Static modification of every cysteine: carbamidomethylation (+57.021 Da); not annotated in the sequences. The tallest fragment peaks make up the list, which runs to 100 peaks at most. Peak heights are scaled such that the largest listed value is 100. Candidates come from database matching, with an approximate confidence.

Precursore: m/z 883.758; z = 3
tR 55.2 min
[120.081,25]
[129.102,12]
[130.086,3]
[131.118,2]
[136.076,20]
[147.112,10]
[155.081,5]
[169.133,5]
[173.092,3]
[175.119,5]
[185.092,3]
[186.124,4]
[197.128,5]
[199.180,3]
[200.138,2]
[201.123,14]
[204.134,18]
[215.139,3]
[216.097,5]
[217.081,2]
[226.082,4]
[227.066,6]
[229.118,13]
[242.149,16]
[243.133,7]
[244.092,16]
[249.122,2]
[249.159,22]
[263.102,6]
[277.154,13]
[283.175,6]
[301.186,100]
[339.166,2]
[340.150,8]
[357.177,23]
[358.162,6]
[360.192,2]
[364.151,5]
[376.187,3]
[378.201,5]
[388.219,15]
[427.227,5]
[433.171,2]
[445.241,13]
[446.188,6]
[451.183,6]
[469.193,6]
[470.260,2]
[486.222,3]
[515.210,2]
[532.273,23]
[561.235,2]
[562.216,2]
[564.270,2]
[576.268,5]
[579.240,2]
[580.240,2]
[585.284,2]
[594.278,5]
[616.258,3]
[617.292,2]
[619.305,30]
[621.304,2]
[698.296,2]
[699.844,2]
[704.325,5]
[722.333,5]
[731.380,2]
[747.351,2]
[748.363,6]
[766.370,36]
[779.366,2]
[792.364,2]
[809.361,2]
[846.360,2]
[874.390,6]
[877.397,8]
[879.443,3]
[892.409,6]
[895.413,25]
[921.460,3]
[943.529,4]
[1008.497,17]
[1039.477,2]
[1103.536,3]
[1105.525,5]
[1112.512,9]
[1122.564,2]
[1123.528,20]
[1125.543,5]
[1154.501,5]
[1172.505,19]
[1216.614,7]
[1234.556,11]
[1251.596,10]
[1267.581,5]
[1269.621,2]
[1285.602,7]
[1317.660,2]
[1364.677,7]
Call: LYTTDQSTFDILQDLEFSSGSPGK, near certain
Modified residues: none; Share of listed intensity explained: 84%; Bond coverage: 19 of 23; Organism: Homo sapiens; Neutral mass: 2648.252 Da; Residues the ladder does not order: L1-Y2, T4-D5, T8-D10
Matched peaks:
| m/z | ion |
|---|---|
| 147.112 | y1 |
| 204.134 | y2 |
| 301.186 | y3 |
| 388.219 | y4 |
| 445.241 | y5 |
| 532.273 | y6 |
| 619.305 | y7 |
| 766.370 | y8 |
| 895.413 | y9 |
| 1008.497 | y10 |
| 1123.528 | y11 |
| 1251.596 | y12 |
| 1364.677 | y13 |
| 277.154 | b2 |
| 378.201 | b3 |
| 594.278 | b5 |
| 722.333 | b6 |
| 809.361 | b7 |
| 1172.505 | b10 |
| 1285.602 | b11 |
| 129.102 | y1-18 |
| 130.086 | y1-17 |
| 186.124 | y2-18 |
| 283.175 | y3-18 |
| 427.227 | y5-18 |
| 748.363 | y8-18 |
| 877.397 | y9-18 |
| 1105.525 | y11-18 |
| 1234.556 | y12-17 |
| 617.292 | y12-18^2+ |
| 360.192 | b3-18 |
| 576.268 | b5-18 |
| 704.325 | b6-18 |
| 892.409 | b8-18 |
| 1039.477 | b9-18 |
| 1154.501 | b10-18 |
| 1267.581 | b11-18 |
| 249.159 | a2 |
| 155.081 | int PG |
| 185.092 | int SP |
| 201.123 | int DI-28 |
| 215.139 | int LE-28 |
| 216.097 | int QS |
| 217.081 | int TD |
| 229.118 | int DI |
| 242.149 | int LQ |
| 243.133 | int LE |
| 244.092 | int DQ |
| 249.122 | int TF |
| 263.102 | int FD |
| 340.150 | int DLE-18 |
| 357.177 | int LQD |
| 358.162 | int DLE |
| 364.151 | int TFD |
| 376.187 | int FDI |
| 446.188 | int TTDQ |
| 451.183 | int STFD |
| 470.260 | int DILQ |
| 120.081 | immonium F |
| 136.076 | immonium Y |

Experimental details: The sample under study is from Homo sapiens. BioID proximity labelling was used to assess how SUMOylation of the glucocorticoid receptor affects its protein-protein interactions. HEK293 Flp-In T-REx cells expressing a BirA*-fused SUMOylation-deficient GR mutant (K277,293,703R) were treated with dexamethasone or ethanol vehicle together with biotin, in triplicate. Recorded for this sample: strain: Flp-In 293 T-REx; material: cells; genotype: BirA*-GR3KR SUMOylation-deficient glucocorticoid receptor (K277,293,703R), tetracycline-inducible; treatment: vehicle (ethanol); time: 6 h; extract: Strep-Tactin biotin pull-down. Proteolytic enzyme: trypsin. The instrument was LTQ Orbitrap Elite, and the fragmentation method was HCD.